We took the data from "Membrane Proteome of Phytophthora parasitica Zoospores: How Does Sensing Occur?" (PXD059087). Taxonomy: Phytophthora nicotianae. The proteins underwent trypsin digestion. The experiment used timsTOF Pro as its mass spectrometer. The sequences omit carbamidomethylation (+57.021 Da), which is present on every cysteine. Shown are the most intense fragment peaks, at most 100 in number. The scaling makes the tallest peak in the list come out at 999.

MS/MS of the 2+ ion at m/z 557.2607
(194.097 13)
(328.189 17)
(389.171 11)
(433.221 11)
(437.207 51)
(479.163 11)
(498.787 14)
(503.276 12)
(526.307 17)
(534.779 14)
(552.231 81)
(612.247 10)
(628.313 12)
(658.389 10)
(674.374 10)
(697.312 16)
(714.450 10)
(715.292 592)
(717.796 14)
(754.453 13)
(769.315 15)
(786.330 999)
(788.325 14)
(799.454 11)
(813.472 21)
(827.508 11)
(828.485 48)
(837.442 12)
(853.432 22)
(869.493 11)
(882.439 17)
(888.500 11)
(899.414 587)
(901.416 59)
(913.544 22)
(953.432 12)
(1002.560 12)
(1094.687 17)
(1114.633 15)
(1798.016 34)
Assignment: DVIAYDMMR
Confidence in the match: 99%
PTMs: none
Theoretical neutral mass: 1112.4995 Da
Error: +6.6 ppm
Bonds covered: 5 of 8
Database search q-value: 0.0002
Neutral mass: 1112.507 Da
Identified fragments:
437.21 y3
552.23 y4
715.29 y5
786.33 y6
899.41 y7
328.19 b3
769.32 y6-NH3